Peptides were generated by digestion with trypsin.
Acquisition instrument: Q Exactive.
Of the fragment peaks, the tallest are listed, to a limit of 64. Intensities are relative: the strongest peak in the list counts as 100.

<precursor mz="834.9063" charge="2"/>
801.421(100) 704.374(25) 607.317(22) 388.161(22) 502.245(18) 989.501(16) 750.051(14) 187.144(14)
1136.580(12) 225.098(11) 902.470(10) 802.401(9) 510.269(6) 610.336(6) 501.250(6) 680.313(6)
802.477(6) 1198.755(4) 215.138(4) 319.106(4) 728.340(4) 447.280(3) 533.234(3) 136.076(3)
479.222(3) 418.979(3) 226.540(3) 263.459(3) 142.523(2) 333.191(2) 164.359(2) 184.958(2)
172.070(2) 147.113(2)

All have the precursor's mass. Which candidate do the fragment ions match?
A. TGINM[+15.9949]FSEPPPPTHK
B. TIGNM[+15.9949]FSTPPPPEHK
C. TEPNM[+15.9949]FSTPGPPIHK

B, i.e. TIGNM[+15.9949]FSTPPPPEHK. b and y ions matched: 6 for A, 11 for B and 1 for C.

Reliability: almost certain
Fragment matches: 147.113: y1; 510.269: y4; 607.317: y5; 704.374: y6; 801.421: y7; 902.470: y8; 989.501: y9; 1136.580: y10; 215.138: b2; 533.234: b5; 680.313: b6; 187.144: a2; 172.070: int GN; 319.106: int GNM[+15.9949]